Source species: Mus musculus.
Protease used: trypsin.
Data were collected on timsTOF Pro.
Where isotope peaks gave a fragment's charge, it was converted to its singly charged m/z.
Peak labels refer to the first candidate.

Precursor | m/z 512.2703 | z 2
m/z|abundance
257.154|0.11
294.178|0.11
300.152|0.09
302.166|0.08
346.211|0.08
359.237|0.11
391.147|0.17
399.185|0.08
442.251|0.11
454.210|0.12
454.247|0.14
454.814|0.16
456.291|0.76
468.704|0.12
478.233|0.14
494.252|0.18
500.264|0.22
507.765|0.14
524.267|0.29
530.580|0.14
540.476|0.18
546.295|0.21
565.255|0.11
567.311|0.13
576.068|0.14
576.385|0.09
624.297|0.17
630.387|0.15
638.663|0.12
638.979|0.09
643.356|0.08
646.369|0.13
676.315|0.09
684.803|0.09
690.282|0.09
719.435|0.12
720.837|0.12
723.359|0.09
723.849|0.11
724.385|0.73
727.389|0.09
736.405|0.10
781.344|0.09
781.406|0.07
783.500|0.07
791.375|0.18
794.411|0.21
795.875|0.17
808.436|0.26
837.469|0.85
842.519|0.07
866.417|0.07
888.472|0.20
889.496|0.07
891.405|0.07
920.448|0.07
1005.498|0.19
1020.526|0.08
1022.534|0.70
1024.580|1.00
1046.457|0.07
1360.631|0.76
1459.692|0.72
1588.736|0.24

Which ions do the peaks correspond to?
- y_2, 294.178
- b_3, 300.152
- b_4, 500.264
- y_4, 524.267
- y_5, 724.385
- y_6, 837.469

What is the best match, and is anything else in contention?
{"DALK[Lactyl]TEFK": "90%"}

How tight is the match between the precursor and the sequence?
Theoretical m/z = 512.2715, thus error = -2.3 ppm.

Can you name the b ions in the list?
b3 and b4.